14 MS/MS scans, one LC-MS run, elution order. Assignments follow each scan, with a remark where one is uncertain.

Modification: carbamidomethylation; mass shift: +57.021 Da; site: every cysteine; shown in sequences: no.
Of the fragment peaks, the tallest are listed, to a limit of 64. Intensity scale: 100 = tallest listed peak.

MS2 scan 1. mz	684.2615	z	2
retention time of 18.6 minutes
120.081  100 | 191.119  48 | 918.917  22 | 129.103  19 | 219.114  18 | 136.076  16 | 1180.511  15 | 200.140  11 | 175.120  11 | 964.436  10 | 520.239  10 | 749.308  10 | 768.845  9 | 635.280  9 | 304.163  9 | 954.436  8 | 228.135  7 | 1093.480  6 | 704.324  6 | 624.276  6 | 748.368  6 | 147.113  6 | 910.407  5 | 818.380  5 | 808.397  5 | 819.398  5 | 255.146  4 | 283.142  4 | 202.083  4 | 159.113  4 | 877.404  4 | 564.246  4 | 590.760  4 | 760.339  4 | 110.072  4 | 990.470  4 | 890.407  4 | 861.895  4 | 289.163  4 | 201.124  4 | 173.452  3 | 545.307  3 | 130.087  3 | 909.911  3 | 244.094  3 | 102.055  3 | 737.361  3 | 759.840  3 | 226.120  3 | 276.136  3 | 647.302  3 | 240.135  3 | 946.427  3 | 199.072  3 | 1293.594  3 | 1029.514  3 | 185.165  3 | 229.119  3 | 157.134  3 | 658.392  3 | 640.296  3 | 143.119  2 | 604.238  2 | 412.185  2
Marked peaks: -
Peptide: no confident match

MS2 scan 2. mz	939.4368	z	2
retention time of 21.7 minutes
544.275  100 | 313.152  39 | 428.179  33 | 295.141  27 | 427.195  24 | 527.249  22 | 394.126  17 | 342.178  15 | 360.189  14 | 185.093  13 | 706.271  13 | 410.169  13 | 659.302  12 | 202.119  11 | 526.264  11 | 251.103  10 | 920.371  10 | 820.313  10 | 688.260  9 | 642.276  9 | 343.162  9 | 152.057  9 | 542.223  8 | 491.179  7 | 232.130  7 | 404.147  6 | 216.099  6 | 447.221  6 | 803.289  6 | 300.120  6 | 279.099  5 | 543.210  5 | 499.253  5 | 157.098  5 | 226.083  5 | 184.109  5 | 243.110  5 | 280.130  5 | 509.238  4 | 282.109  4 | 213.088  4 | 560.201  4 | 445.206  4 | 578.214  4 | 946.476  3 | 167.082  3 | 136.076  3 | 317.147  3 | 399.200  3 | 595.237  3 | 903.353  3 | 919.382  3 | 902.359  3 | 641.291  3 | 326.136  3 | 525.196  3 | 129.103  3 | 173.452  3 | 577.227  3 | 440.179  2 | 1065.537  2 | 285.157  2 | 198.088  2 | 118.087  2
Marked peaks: 129.103 -> y1-H2O, 136.076 -> Y immonium, 447.221 -> y9(2+)
Peptide: TGYRQEYSVSMAGATEK (prob. 60%) / something else (prob. 40%)

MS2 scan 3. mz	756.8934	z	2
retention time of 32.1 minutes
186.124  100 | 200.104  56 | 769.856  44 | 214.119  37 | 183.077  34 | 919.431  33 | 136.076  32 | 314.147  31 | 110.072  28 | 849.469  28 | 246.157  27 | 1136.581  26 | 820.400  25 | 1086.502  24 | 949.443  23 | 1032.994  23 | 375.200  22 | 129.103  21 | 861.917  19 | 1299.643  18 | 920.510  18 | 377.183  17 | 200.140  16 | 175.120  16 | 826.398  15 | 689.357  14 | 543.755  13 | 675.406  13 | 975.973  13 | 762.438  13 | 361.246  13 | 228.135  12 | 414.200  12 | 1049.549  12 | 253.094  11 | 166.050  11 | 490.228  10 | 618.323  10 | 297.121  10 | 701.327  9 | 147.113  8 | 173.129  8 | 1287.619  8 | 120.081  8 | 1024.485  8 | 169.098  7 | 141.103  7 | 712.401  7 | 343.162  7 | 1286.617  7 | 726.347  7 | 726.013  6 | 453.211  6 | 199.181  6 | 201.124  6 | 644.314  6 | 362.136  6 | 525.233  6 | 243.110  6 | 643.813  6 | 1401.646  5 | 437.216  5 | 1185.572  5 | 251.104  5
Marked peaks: -
Peptide: none found
Some peaks fit a peptide that may have been co-isolated: AQNLDAIHDTVHEMAKDEAR (3+), giving 175.120 -> y1, 200.104 -> b2, 246.157 -> y2, 314.147 -> b3, 375.200 -> y3, 490.228 -> y4, 618.323 -> y5, 689.357 -> y6, 820.400 -> y7, 949.443 -> y8, 1086.502 -> y9, 1185.572 -> y10, 1286.617 -> y11, 1401.646 -> y12

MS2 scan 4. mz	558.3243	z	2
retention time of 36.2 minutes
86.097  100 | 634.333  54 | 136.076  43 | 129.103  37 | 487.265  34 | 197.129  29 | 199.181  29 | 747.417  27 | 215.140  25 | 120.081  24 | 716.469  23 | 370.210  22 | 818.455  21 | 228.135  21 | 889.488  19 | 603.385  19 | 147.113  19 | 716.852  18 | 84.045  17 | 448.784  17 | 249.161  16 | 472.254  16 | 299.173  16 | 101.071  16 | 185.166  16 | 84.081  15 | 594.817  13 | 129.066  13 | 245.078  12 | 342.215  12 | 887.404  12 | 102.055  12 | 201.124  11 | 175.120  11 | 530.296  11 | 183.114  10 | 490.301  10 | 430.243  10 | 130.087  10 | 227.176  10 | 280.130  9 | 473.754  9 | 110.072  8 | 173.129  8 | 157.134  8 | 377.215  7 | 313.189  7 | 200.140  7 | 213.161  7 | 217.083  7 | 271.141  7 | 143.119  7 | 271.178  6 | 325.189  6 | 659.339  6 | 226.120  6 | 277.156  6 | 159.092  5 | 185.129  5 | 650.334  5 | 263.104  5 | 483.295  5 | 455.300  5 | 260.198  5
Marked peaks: 84.045 -> E-H2O immonium, 84.081 -> K-NH3 immonium, 86.097 -> L/I immonium, 101.071 -> a1, 102.055 -> E immonium, 129.103 -> y1-H2O, 130.087 -> y1-NH3, 147.113 -> y1, 271.141 -> b3, 603.385 -> y5, 716.469 -> y6
Peptide: QAAELKKAEK (prob. 65%) / something else (prob. 35%)
Further peaks fit a co-eluting peptide: AGVAAIFGPGTR (2+), giving 129.066 -> b2, 175.120 -> y1, 228.135 -> b3, 299.173 -> b4, 370.210 -> b5, 430.243 -> y4, 483.295 -> b6, 487.265 -> y5, 634.333 -> y6, 747.417 -> y7, 818.455 -> y8, 889.488 -> y9

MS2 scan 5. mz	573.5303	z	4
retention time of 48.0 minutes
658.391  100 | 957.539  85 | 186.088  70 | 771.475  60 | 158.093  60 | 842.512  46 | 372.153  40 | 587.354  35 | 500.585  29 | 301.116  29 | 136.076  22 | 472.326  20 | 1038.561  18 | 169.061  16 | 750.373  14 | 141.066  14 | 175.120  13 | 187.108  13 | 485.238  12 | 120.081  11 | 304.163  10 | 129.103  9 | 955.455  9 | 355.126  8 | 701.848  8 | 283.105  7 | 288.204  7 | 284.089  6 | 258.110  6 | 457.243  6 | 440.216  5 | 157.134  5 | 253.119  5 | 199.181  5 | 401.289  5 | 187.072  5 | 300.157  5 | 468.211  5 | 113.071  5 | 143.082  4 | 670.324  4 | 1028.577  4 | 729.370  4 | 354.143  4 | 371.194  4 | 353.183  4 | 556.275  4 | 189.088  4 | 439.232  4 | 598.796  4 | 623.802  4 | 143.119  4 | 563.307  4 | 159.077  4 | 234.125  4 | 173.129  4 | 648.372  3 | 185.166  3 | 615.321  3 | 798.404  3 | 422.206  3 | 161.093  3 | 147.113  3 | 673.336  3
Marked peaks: -
Peptide: no peptide assigned

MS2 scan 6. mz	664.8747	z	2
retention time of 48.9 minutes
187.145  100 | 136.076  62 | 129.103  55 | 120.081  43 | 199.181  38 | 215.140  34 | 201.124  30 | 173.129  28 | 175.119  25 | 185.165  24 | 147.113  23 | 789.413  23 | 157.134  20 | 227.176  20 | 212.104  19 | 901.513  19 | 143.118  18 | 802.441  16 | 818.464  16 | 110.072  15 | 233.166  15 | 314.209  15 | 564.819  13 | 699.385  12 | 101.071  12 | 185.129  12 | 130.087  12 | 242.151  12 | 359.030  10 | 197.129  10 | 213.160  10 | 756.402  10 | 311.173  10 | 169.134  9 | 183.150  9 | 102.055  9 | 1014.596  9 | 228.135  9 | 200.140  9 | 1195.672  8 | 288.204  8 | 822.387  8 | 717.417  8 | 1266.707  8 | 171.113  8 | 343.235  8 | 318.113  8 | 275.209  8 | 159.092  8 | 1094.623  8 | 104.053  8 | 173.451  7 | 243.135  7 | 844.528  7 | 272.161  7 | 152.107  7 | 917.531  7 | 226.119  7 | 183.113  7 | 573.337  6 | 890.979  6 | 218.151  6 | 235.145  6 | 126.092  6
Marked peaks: 129.103 -> y1-H2O, 130.087 -> y1-NH3, 147.113 -> y1, 173.129 -> a2, 183.113 -> b2-H2O, 200.140 -> y2-H2O, 201.124 -> b2, 218.151 -> y2, 314.209 -> y3-NH3, 564.819 -> y11(2+), 717.417 -> y7, 818.464 -> y8, 917.531 -> y9
Peptide: LSPNVTSIADIAK (prob. 98%)
Theoretical neutral mass: 1327.7347 Da

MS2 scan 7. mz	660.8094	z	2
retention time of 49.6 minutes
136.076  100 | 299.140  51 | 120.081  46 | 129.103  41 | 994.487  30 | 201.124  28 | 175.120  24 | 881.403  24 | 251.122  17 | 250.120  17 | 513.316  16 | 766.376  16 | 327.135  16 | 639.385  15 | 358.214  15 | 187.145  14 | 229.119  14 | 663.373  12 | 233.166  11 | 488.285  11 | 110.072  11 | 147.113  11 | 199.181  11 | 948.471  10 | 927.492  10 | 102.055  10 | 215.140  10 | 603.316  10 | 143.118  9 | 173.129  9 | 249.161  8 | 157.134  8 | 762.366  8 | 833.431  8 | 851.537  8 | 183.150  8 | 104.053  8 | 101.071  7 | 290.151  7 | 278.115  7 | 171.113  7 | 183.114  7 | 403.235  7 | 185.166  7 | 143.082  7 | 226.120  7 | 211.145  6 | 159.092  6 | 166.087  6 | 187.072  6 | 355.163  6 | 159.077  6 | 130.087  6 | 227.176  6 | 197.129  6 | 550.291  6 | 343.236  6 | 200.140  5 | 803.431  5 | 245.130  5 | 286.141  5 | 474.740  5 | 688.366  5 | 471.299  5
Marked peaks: 102.055 -> E immonium, 136.076 -> Y immonium, 175.120 -> y1, 299.140 -> a2, 327.135 -> b2, 488.285 -> y4, 603.316 -> y5, 766.376 -> y6, 881.403 -> y7, 994.487 -> y8
Peptide: YYIDYDALER (prob. 95%)
Theoretical neutral mass: 1319.6034 Da

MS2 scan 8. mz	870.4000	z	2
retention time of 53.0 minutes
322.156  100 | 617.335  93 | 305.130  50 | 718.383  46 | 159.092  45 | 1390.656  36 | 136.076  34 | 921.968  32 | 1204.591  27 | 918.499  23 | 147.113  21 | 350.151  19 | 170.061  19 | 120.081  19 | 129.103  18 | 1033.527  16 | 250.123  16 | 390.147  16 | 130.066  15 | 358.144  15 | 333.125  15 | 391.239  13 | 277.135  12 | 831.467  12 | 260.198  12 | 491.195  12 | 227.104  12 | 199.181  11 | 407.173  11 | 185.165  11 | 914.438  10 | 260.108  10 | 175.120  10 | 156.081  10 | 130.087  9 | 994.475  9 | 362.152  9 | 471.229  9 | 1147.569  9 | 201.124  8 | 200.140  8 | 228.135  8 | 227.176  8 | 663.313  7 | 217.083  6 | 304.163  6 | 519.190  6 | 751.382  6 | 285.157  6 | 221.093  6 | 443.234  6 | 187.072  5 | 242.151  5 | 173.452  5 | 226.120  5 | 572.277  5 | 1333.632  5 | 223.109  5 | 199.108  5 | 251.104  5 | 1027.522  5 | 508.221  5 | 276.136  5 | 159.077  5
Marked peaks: -
Peptide: none found

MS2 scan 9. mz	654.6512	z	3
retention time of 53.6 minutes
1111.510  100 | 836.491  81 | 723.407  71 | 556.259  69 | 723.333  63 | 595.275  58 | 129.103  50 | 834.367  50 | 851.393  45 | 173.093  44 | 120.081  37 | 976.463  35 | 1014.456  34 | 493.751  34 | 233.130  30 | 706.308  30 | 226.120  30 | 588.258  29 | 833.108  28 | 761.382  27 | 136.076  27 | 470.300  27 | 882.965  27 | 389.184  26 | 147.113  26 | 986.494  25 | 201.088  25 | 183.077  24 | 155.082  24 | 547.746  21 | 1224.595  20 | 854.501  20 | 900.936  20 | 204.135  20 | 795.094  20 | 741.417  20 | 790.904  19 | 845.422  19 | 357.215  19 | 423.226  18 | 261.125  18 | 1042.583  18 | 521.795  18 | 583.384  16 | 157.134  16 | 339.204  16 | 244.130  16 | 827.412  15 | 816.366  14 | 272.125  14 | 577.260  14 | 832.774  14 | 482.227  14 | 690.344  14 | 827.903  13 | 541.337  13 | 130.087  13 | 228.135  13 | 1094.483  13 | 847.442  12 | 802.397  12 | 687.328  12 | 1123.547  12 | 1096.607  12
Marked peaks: 493.751 -> y9(2+), 577.260 -> y5, 690.344 -> y6, 761.382 -> y7, 827.412 -> b7-H2O, 845.422 -> b7, 976.463 -> b8, 986.494 -> y9
Peptide: LRLEMDSMPQALDEASR (prob. 90%)
Theoretical neutral mass: 1960.9346 Da

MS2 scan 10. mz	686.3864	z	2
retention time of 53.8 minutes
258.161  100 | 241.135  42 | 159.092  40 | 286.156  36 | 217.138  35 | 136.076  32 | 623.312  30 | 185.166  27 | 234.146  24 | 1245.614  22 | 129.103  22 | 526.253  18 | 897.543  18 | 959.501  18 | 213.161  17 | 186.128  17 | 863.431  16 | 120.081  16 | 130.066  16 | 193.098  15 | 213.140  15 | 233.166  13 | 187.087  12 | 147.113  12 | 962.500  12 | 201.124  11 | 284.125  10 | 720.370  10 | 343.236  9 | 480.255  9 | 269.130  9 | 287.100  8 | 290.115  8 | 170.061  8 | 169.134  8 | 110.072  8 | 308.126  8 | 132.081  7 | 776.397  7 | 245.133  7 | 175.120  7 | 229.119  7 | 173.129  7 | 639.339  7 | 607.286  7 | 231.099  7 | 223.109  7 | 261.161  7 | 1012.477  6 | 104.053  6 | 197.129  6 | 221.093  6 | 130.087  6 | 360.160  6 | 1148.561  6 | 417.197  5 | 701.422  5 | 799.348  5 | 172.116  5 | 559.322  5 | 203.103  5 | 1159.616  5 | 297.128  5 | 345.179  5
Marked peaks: 104.053 -> M immonium, 175.120 -> y1, 185.166 -> a2, 213.161 -> b2, 480.255 -> y9(2+), 959.501 -> y9, 1159.616 -> y11
Peptide: IVVTPGMIELGSR (prob. 30%) / something else (prob. 70%)

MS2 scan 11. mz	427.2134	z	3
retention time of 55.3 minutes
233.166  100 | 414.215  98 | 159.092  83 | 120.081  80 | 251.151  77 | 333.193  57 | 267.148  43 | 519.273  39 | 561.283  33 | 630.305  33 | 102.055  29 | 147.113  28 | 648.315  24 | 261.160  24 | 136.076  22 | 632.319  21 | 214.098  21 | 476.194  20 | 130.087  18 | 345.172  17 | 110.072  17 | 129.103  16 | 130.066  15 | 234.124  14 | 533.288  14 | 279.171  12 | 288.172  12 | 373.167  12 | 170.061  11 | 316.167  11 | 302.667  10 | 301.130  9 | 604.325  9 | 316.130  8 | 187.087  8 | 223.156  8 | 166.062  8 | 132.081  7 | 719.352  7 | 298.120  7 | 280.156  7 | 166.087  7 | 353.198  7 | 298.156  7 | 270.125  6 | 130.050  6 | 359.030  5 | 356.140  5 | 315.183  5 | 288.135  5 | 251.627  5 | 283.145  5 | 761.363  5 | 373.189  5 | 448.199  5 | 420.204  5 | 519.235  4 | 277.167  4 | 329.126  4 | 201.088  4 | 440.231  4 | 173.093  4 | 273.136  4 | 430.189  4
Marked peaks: 102.055 -> E immonium, 110.072 -> H immonium, 120.081 -> F immonium, 129.103 -> y1-H2O, 130.087 -> y1-NH3, 136.076 -> Y immonium, 147.113 -> y1, 159.092 -> W immonium, 173.093 -> AE-CO internal, 201.088 -> AE internal, 223.156 -> a2, 251.151 -> b2, 251.627 -> y3-NH3(2+), 273.136 -> HY-CO internal, 288.135 -> EW-CO internal, 298.120 -> EW-H2O internal, 301.130 -> HY internal, 315.183 -> y2-H2O, 316.130 -> EW internal, 316.167 -> y2-NH3, 333.193 -> y2, 345.172 -> WW-CO internal, 373.167 -> WW internal, 414.215 -> b3, 448.199 -> HYF internal, 519.235 -> HYFA internal, 519.273 -> y3, 533.288 -> a4, 561.283 -> b4, 604.325 -> a5, 630.305 -> y4-H2O, 632.319 -> b5, 648.315 -> y4, 719.352 -> y5, 761.363 -> b6
Peptide: LHYFAEWWK (prob. 99%)
Theoretical neutral mass: 1278.6186 Da

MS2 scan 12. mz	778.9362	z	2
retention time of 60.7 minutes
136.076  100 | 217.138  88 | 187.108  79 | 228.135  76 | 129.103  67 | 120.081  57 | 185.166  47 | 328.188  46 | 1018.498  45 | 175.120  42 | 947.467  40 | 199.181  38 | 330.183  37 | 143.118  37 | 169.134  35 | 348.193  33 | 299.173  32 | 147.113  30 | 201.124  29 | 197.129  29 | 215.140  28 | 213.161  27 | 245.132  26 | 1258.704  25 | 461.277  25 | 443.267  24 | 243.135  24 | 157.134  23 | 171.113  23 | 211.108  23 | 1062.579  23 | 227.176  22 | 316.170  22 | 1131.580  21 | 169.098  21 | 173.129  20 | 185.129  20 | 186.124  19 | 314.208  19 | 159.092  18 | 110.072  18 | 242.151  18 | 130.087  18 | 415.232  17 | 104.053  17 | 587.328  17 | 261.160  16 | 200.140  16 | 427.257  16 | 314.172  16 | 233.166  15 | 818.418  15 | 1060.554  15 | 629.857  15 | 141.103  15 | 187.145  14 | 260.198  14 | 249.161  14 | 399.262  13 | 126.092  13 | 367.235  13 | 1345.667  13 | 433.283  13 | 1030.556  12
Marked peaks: 120.081 -> F immonium, 129.103 -> y1-H2O, 130.087 -> y1-NH3, 147.113 -> y1, 200.140 -> a2, 211.108 -> b2-NH3, 228.135 -> b2, 260.198 -> y2, 299.173 -> b3, 629.857 -> y11(2+), 1062.579 -> y9, 1258.704 -> y11
Peptide: VQAPVGQLEFEVIK (prob. 70%) / something else (prob. 30%)
Further peaks fit a co-eluting peptide: IVDVLAEQADMVVR (2+), giving 175.120 -> y1, 213.161 -> b2, 328.188 -> b3, 427.257 -> b4, 818.418 -> y7, 947.467 -> y8, 1018.498 -> y9, 1131.580 -> y10

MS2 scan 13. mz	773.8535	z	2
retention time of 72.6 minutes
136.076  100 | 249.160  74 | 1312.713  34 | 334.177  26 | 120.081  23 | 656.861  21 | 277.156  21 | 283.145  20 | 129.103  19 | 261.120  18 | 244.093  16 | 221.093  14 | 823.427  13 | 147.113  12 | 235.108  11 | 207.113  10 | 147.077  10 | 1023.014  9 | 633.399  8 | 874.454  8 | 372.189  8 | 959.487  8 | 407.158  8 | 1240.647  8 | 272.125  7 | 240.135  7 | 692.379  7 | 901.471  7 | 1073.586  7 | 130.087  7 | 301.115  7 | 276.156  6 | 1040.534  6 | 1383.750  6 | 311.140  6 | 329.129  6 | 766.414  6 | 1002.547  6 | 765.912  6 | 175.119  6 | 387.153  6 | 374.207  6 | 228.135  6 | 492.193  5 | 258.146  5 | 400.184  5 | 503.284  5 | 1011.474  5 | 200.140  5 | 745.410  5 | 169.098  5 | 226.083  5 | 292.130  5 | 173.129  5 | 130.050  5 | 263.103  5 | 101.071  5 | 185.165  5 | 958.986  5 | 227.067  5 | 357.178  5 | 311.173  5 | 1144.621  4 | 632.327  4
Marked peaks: -
Peptide: no peptide assigned

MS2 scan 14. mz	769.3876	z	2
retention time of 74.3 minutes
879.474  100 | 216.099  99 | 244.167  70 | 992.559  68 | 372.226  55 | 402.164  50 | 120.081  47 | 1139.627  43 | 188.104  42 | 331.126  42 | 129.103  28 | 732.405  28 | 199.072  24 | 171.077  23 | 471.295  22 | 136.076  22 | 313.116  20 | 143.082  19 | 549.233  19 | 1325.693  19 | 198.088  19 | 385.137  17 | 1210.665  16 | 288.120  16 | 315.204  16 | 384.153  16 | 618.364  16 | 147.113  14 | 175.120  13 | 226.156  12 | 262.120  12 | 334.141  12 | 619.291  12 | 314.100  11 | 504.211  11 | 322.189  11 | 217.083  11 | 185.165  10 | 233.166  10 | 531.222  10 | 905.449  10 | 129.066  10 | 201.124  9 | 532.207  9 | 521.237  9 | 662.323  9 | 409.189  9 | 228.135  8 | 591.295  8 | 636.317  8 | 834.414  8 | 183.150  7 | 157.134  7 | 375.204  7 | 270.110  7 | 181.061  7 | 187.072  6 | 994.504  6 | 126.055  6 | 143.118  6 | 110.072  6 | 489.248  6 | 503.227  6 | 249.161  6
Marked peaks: -
Peptide: unidentified

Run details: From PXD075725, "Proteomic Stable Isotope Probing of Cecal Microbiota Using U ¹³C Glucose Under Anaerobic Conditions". The sample: organism: mouse cecal microbiota; treatment: 100% U-13C glucose labelling; medium: deoxygenated M9 medium with 0.3 g/L sodium thioglycolate; setting: anaerobic incubation. Digest: trypsin. Instrument and fragmentation method: Orbitrap Fusion Lumos, HCD.